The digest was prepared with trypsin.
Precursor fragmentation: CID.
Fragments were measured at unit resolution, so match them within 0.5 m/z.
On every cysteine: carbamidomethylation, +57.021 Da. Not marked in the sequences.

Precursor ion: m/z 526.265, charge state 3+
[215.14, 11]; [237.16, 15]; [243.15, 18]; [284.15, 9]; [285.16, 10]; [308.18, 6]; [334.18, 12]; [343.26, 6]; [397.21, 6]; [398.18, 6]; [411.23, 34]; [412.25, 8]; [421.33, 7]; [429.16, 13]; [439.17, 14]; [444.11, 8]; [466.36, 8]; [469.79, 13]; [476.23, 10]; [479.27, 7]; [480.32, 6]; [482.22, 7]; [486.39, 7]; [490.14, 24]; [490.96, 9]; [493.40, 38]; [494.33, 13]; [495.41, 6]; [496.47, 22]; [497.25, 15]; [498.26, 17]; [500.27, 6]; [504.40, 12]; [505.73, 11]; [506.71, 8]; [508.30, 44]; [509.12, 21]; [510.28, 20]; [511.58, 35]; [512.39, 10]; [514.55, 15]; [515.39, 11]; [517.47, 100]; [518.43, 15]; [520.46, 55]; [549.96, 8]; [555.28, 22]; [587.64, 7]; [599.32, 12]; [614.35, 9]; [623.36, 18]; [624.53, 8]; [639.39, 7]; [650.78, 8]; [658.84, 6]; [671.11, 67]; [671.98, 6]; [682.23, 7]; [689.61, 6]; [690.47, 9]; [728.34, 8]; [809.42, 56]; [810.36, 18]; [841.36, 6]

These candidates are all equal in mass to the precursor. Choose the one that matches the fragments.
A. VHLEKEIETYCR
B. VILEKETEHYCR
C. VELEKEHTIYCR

Answer A: VHLEKEIETYCR. Matched b and y ions by option: 11 for A, 2 for B and 4 for C.

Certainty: 99%
Annotation: 237.16 (b2), 421.33 (y6++), 479.27 (b4), 490.14 (b8++), 493.40 (y11+++), 498.26 (y3), 520.46 (precursor-H2O+++), 549.96 (y8++), 599.32 (y4), 614.35 (y9++), 671.11 (y10++), 728.34 (y5), 841.36 (y6)